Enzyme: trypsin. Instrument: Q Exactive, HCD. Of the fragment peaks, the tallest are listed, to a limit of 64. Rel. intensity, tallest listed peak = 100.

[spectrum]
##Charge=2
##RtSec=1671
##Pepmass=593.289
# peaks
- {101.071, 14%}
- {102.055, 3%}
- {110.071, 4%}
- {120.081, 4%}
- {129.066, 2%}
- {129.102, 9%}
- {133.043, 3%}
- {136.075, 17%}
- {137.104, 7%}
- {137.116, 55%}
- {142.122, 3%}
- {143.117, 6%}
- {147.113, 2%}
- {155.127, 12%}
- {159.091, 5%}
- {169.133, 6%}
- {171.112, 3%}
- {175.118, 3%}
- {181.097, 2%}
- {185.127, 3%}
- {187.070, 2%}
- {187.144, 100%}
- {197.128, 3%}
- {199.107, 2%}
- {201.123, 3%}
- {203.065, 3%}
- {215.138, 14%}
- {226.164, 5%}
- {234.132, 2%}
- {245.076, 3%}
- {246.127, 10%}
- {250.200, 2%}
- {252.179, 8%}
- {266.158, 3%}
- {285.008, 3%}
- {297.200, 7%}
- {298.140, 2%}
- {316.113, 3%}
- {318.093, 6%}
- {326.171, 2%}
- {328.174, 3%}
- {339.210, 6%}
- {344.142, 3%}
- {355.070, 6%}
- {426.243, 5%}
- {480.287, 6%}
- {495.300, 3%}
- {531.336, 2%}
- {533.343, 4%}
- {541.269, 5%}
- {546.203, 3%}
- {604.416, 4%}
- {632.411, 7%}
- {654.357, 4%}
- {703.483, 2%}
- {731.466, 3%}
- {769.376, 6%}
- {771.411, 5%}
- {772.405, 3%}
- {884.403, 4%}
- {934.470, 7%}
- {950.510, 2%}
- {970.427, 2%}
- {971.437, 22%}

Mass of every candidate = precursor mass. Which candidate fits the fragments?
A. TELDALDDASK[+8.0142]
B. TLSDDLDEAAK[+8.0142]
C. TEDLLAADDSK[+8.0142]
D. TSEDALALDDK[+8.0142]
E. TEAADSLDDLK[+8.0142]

The answer is B. Compare the matched b and y ions: 1 for A, 10 for B, 1 for C, 1 for D and 1 for E.

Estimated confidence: almost certain, 99%
Marked peaks:
  187.144 a2
  137.116 y1-18
  971.437 y9
  215.138 b2
  155.127 y1
  297.200 y3
  318.093 int. SDD
  769.376 y7
  426.243 y4
  541.269 y5
  226.164 y2
  654.357 y6
  884.403 y8
  245.076 int. DE
  316.113 int. DEA
  203.065 int. SD
  197.128 b2-18
  102.055 imm(E)
  344.142 int. DDL
  201.123 int. LS